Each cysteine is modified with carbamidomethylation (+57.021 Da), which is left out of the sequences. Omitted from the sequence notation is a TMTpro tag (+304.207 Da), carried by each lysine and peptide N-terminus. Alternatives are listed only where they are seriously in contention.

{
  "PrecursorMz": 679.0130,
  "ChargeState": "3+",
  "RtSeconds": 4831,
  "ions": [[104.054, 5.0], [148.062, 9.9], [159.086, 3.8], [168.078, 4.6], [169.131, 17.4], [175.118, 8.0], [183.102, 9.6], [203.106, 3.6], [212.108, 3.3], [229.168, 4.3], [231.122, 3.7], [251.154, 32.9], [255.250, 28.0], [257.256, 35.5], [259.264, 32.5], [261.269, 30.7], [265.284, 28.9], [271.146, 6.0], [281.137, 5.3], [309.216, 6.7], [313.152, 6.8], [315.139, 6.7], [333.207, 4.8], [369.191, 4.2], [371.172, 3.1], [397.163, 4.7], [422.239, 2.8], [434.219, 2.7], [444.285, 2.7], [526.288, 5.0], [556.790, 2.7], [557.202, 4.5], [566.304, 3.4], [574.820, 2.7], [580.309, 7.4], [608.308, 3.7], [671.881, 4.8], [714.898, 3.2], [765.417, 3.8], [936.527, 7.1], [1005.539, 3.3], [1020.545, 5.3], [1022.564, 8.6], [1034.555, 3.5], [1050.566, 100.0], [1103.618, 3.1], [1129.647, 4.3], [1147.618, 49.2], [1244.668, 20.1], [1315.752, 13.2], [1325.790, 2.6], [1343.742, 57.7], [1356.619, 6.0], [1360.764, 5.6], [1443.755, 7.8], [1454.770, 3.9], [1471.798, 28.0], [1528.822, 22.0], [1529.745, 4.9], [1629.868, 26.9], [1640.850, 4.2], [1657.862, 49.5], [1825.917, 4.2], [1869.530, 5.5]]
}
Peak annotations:
148.062 → y1 +E
936.527 → b5
1050.566 → b6 +N
1147.618 → b7 +P
1244.668 → b8 +P
1343.742 → b9 +V
1471.798 → b10 +Q
1528.822 → b11 +G
1657.862 → b12 +E
1454.770 → b10-NH3
1640.850 → b12-NH3
1022.564 → a6
1315.752 → a9
1629.868 → a12
422.239 → PPVQ internal
608.308 → PPVQGE internal
104.054 → immonium M
Suggested sequence: RPQYSNPPVQGEVME
Assignment confidence: 99%
Also possible: none in contention
Modifications: only the fixed ones
Chemical formula: C82[13C]7H140N22[15N]2O28S
Error: +0.3 ppm
Cleavages seen: 9 of 14
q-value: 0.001
Neutral mass: 2034.017 Da
Residues the ladder does not order: R1-S5, V13-M14

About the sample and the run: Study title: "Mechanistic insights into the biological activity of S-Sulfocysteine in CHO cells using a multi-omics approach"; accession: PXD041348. The sample originates from Cricetulus griseus. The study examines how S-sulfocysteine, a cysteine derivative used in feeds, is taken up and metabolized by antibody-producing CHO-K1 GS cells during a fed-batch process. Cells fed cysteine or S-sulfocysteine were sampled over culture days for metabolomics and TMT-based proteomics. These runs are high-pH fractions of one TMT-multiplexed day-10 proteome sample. Sample details: run type: fraction series; strain: CHO-K1 GS; material: cells; extract: tryptic peptides, high pH reversed-phase fraction; fraction: fraction 1. Digested with trypsin. Spectra from timsTOF Pro.